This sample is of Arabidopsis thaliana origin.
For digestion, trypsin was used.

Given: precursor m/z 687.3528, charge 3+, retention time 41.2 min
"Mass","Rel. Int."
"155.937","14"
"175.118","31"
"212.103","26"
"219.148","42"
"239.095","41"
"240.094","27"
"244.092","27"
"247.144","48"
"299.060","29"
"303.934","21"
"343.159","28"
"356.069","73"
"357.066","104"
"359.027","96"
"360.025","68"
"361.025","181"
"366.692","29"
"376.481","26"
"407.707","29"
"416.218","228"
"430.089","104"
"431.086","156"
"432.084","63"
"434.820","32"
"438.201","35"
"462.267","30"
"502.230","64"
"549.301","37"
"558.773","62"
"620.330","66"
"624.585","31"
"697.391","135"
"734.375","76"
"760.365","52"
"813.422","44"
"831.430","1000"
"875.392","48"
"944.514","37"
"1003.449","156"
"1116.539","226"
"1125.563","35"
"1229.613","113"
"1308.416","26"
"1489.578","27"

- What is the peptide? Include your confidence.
  KGEGM(+15.99)QLDQLIPNASLSSR (99%)

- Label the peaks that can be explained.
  [(175.118, "y1"), (212.103, "PN internal"), (244.092, "DQ internal"), (407.707, "y8-NH3++"), (416.218, "y8++"), (438.201, "b8++"), (462.267, "y4"), (502.230, "b9++"), (549.301, "y5"), (558.773, "b10++"), (620.330, "y6"), (734.375, "y7"), (760.365, "b7"), (813.422, "y8-H2O"), (831.430, "y8"), (875.392, "b8"), (944.514, "y9"), (1003.449, "b9"), (1116.539, "b10"), (1229.613, "b11")]

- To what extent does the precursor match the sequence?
  The theoretical m/z is 687.3529, which gives an error of -0.1 ppm.

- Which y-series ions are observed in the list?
  y1, y4, y5, y6, y7, y8 and y9.

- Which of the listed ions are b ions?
  b7, b8, b9, b10 and b11.

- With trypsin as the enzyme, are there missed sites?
  1 missed: after K1.